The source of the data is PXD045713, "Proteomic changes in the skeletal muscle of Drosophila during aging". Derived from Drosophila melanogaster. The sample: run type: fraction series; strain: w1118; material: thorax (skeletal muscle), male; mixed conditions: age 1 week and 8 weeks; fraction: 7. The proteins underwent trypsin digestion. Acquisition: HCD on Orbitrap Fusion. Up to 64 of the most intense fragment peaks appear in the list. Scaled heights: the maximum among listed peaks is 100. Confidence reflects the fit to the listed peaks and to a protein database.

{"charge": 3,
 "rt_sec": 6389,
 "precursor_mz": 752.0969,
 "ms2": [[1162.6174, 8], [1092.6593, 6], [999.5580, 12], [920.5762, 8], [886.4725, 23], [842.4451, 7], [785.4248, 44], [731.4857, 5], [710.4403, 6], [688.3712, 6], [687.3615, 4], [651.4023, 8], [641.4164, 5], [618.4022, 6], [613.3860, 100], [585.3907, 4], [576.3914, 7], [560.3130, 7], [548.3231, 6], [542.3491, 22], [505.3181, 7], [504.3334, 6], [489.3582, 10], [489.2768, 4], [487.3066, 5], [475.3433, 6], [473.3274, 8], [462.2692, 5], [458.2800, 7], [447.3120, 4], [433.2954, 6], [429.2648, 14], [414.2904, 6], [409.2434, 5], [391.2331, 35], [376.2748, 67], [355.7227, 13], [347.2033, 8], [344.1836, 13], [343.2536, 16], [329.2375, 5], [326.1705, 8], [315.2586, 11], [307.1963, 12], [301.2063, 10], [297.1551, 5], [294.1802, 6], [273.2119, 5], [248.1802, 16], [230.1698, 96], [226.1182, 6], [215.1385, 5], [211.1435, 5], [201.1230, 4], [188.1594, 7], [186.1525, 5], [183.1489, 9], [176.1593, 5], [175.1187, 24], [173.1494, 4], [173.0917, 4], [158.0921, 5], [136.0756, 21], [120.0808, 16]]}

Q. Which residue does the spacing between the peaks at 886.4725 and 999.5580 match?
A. Here the gap is 113.0855, a match for leucine or isoleucine (L/I) with its residue mass of 113.0841.

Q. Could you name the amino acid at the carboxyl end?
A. Arginine, symbol R.

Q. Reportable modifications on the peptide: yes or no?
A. Yes, the peptide bears a TMT 6/10/11-plex tag on the N-terminus.

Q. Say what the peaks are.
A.
613.3860,b4
230.1698,cleaved tag
785.4248,y8
175.1187,y1
886.4725,y9
542.3491,b3
136.0756,immonium Y
429.2648,b2
999.5580,y10
301.2063,b1
347.2033,y3
1162.6174,y11
920.5762,b7
560.3130,y6
688.3712,y7
1092.6593,b9
710.4403,b5
409.2434,int. PPLT
158.0921,y1-NH3
273.2119,a1
297.1551,int. PQA
489.2768,y5
585.3907,a4

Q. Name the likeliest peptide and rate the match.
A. (tmt)-AQIAPPLTAYLTPQAAAATR
Match probability: 99%
Alternatives: none

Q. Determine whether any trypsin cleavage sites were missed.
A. Missed sites: 0.

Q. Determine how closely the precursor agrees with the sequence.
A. Theoretical m/z 752.0967; mass error +0.2 ppm.